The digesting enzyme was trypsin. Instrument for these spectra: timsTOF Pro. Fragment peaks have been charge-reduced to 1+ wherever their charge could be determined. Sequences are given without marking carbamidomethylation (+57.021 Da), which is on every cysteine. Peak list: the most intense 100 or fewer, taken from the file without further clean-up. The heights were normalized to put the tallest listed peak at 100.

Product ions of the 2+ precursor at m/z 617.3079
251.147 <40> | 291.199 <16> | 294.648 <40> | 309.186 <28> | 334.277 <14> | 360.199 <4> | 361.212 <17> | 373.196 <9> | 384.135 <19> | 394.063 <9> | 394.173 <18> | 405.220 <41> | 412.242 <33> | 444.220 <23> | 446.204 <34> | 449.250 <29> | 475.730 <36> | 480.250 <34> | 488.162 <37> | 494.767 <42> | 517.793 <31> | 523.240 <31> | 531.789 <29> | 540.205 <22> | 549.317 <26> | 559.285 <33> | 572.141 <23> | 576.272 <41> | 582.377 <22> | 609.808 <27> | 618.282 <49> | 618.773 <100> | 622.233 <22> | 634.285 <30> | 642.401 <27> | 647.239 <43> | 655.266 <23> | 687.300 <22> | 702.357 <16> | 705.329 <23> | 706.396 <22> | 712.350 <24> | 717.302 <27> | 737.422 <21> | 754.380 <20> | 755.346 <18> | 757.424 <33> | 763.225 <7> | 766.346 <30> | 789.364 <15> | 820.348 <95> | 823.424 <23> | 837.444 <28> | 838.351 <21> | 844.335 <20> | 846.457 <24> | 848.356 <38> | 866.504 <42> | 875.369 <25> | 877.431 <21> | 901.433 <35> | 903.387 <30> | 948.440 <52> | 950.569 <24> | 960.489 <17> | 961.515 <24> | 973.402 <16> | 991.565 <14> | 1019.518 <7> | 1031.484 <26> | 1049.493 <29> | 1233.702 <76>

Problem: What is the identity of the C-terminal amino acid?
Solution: Lysine, K.

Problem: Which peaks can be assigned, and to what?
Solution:
ion	m/z
y(4)	576.272
y(5)	705.329
y(6)	820.348
y(7)	948.440
y(8)	1049.493
b(8)	901.433
y(3)-18	444.220
y(5)-18	687.300
y(8)-18	1031.484
b(7)-18	754.380
b(7)-17	755.346
int. DENE	488.162

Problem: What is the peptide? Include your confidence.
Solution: {"AITKDENEWK": "very strong, 99%"}

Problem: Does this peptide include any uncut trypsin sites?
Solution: The enzyme failed to cut after K4, giving a count of 1.

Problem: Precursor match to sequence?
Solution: m/z calculated: 617.3091. Resulting error: -2.0 ppm.

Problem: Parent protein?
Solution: Protein CDV3 (Cdv3, Q4VAA2), residues 102 to 111.

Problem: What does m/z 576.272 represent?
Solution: For m/z 576.272, the assignment is y(4): the last 4 residues (NEWK), charge 1+.